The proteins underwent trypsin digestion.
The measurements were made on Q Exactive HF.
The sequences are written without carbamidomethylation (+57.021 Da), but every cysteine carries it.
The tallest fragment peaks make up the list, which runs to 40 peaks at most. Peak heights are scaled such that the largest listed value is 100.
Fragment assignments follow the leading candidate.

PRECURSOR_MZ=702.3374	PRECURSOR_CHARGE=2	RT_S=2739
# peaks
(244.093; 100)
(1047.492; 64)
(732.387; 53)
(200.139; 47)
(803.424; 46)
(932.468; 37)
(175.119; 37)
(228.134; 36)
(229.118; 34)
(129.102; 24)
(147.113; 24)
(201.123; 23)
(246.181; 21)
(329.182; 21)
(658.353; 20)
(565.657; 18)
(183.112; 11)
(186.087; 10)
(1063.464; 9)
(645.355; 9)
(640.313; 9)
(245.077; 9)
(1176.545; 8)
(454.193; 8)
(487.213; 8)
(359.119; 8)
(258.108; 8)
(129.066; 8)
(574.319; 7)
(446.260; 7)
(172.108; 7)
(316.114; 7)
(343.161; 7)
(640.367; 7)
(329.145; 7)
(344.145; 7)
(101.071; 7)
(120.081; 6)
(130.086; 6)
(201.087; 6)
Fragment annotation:
mz,ion
101.071,a2
129.066,b2
129.102,y1-H2O
130.086,y1-NH3
147.113,y1
201.087,int. EA
201.123,int. DL-CO
229.118,int. DL
244.093,b3
245.077,int. DE
246.181,y2
258.108,int. QE
316.114,int. DEA
329.145,int. AQE
344.145,int. DLD
446.260,y4
454.193,b5-H2O
574.319,y5
645.355,y6
732.387,y7
803.424,y8
932.468,y9
1047.492,y10
Interpretation: AGDLDEASAQEAVK
How sure: 99%
Precursor mass error: +1.9 ppm
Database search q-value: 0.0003
Precursor neutral mass: 1402.660 Da
Order not fixed by the main ion series: A1-G2, E11-A12